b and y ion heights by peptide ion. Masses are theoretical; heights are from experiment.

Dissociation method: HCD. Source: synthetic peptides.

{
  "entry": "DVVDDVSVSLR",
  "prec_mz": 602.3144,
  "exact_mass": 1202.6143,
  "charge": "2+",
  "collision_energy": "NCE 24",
  "data": [[175.1190, 3, "y1"], [215.1026, 100, "b2"], [288.2030, 3, "y2"], [314.1711, 22, "b3"], [375.2350, 19, "y3"], [429.1980, 11, "b4"], [474.3035, 11, "y4"], [495.2667, 26, "y9^2+"], [544.2249, 13, "b5"], [561.3355, 58, "y5"], [643.2933, 7, "b6"], [660.4039, 19, "y6"], [730.3254, 2, "b7"], [775.4308, 29, "y7"], [890.4578, 89, "y8"], [989.5262, 66, "y9"]]
}

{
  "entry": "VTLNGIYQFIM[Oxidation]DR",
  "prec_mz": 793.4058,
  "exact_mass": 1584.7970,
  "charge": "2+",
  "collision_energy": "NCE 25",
  "data": [[175.1190, 5, "y1"], [201.1234, 13, "b2"], [290.1459, 3, "y2"], [314.2074, 1, "b3"], [428.2504, 7, "b4"], [437.1813, 15, "y3"], [485.2718, 8, "b5"], [550.2654, 14, "y4"], [598.3559, 9, "b6"], [636.8057, 9, "y10^2+"], [693.3477, 22, "y11^2+"], [697.3338, 21, "y5"], [743.8716, 5, "y12^2+"], [761.4192, 11, "b7"], [825.3923, 28, "y6"], [988.4557, 100, "y7"], [1101.5398, 12, "y8"], [1158.5612, 32, "y9"], [1272.6041, 23, "y10"], [1385.6882, 9, "y11"]]
}

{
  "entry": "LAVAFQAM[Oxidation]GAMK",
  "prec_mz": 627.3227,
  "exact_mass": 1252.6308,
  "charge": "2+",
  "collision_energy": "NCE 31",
  "data": [[147.1128, 24, "y1"], [185.1284, 100, "b2"], [278.1533, 11, "y2"], [284.1969, 50, "b3"], [355.2340, 18, "b4"], [376.6751, 3, "y7^2+"], [406.2119, 15, "y4"], [450.2093, 14, "y8^2+"], [485.7279, 3, "y9^2+"], [502.3024, 2, "b5"], [535.2621, 3, "y10^2+"], [553.2473, 16, "y5"], [624.2844, 50, "y6"], [701.3981, 4, "b7"], [752.3430, 44, "y7"], [899.4114, 92, "y8"], [970.4485, 90, "y9"], [1069.5168, 36, "y10"], [1140.5540, 8, "y11"]]
}

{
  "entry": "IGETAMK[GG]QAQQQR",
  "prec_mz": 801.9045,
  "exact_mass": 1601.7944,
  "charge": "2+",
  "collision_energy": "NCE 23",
  "data": [[175.1190, 33, "y1"], [303.1775, 53, "y2"], [431.2361, 53, "y3"], [472.2402, 30, "b5"], [559.2947, 61, "y4"], [630.3318, 77, "y5"], [652.3304, 72, "y10^2+"], [716.8517, 47, "y11^2+"], [745.3624, 67, "y12^2+"], [758.3904, 100, "y6"], [845.4186, 55, "b7"], [973.4771, 50, "b8"], [1000.5283, 69, "y7"], [1044.5143, 54, "b9"], [1131.5687, 72, "y8"], [1172.5729, 46, "b10"], [1202.6058, 49, "y9"]]
}

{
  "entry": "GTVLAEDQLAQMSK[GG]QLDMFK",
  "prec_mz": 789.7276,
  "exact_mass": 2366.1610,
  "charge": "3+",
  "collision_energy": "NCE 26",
  "data": [[147.1128, 5, "y1"], [159.0764, 4, "b2"], [258.1448, 22, "b3"], [294.1812, 10, "y2"], [371.2289, 10, "b4"], [425.2217, 4, "y3"], [442.2660, 7, "b5"], [540.2487, 9, "y4"], [621.3045, 5, "y9^2+"], [685.3338, 5, "y10^2+"], [720.8524, 11, "y11^2+"], [777.3943, 28, "y12^2+"], [781.3913, 17, "y6"], [841.4236, 8, "y13^2+"], [898.9371, 21, "y14^2+"], [963.4584, 33, "y15^2+"], [998.9770, 100, "y16^2+"], [1023.5292, 5, "y7"], [1055.5190, 55, "y17^2+"], [1105.0532, 8, "y18^2+"], [1110.5612, 11, "y8"], [1241.6017, 7, "y9"], [1369.6603, 8, "y10"], [1440.6974, 11, "y11"]]
}